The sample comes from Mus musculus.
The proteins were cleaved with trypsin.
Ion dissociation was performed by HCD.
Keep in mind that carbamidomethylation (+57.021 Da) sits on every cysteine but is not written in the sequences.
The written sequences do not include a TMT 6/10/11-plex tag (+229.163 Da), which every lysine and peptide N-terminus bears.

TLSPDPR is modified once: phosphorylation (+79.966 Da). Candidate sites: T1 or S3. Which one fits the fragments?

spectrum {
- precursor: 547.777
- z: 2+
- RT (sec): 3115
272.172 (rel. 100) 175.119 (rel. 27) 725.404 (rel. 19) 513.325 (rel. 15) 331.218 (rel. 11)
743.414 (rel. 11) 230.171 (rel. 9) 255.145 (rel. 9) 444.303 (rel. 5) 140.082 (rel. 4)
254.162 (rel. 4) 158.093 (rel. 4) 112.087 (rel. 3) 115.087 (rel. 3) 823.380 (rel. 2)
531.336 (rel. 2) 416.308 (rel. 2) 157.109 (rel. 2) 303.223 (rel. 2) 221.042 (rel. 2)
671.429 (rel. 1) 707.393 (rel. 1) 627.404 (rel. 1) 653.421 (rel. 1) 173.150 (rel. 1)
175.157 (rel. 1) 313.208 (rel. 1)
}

Position of the modification: S3. Written out: TLS[+79.9663]PDPR. When tested against b1 at 331.218 and b2 at 444.303, the placement at S3 holds and the placement at T1 does not.

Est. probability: 0.99
Peak assignments:
175.12 y1
272.17 y2
331.22 b1
444.30 b2
823.38 b5
157.11 y1-H2O
158.09 y1-NH3
254.16 y2-H2O
255.15 y2-NH3
513.33 b3-H3PO4
725.40 b5-H3PO4
303.22 a1
416.31 a2
112.09 imm R-NH3
230.17 whole tag